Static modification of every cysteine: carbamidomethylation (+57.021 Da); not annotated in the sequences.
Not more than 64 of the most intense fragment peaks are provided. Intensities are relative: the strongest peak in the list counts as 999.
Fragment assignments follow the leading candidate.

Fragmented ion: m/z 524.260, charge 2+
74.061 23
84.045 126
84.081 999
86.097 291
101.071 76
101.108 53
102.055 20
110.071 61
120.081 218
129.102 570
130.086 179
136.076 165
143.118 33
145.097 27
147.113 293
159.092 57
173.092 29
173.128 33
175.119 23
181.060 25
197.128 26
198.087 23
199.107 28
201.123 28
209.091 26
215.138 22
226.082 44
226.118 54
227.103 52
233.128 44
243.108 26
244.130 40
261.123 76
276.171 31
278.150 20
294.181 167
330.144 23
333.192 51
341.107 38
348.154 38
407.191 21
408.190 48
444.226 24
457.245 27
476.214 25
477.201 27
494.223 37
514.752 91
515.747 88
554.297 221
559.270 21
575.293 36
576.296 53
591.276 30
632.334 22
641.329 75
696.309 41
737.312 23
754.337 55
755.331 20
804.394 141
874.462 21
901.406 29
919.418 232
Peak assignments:
| m/z | ion |
|---|---|
| 147.113 | y1 +K |
| 294.181 | y2 +F |
| 457.245 | y3 +Y |
| 554.297 | y4 +P |
| 641.329 | y5 +S |
| 804.394 | y6 +Y |
| 919.418 | y7 +D |
| 244.130 | b2 +KD |
| 407.191 | b3 +Y |
| 494.223 | b4 +S |
| 591.276 | b5 +P |
| 754.337 | b6 +Y |
| 901.406 | b7 +F |
| 129.102 | y1-H2O |
| 130.086 | y1-NH3 |
| 276.171 | y2-H2O |
| 226.118 | b2-H2O |
| 227.103 | b2-NH3 |
| 476.214 | b4-H2O |
| 477.201 | b4-NH3 |
| 737.312 | b6-NH3 |
| 101.108 | a1 |
| 515.747 | precursor-NH3++ |
| 233.128 | int PY-CO |
| 261.123 | int PY |
| 330.144 | int YSP-H2O |
| 348.154 | int YSP |
| 408.190 | int PYF |
| 84.081 | Imm-K-NH3 |
| 120.081 | Imm-F |
| 136.076 | Imm-Y |
Suggested sequence: KDYSPYFK (99%)
Mods: none | Molecular formula: C51H70N10O14 | Explained intensity: 73% | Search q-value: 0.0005 | Measured neutral mass: 1046.505 Da | Specificity: one end was not made by the enzyme

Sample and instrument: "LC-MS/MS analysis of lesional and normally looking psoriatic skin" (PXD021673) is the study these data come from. Source organism: Homo sapiens. Sample details: material: healthy skin; clinical group: healthy volunteer. The peptides result from digestion with trypsin. Instrument: Q Exactive, HCD.